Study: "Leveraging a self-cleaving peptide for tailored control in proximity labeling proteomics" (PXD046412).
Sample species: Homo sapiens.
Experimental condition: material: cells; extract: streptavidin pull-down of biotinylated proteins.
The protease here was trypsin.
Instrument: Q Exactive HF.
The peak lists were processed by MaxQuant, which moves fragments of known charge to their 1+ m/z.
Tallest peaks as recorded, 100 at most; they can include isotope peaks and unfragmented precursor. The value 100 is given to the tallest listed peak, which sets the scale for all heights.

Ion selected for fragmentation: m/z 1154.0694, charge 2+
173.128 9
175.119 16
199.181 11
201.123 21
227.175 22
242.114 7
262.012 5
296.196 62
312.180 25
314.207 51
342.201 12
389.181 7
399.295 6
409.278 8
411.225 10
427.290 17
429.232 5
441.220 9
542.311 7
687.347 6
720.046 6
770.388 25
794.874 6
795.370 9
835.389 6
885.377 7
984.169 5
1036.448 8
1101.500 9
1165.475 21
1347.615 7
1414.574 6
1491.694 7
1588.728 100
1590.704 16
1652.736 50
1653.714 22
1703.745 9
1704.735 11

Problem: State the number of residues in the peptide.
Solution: The peptide has 20 residues.

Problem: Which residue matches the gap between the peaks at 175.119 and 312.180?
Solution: With a residue mass of 137.059, histidine (H) matches the gap of 137.061.

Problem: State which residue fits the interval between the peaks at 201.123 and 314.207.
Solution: A difference of 113.084 is observed; it matches leucine or isoleucine (L/I), residue mass 113.084.

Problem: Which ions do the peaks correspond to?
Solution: 175.119 is y1, 312.180 is y2, 441.220 is y3, 1036.448 is y8, 1652.736 is y14, 201.123 is b2, 314.207 is b3, 427.290 is b4, 770.388 is y6-CH4SO, 1101.500 is y9-CH4SO, 1588.728 is y14-CH4SO, 296.196 is b3-H2O, 409.278 is b4-H2O, 173.128 is a2, 399.295 is a4, 199.181 is LL-CO internal, 227.175 is LL internal, 242.114 is PGS internal, 342.201 is LLD internal, 389.181 is PGSF internal

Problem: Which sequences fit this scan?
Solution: ISLLLDPGSFVESDM[Oxidation]FVEHR (99%)

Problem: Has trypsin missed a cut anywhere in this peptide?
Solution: Missed sites: 0.

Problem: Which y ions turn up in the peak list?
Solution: y1, y2, y3, y8 and y14.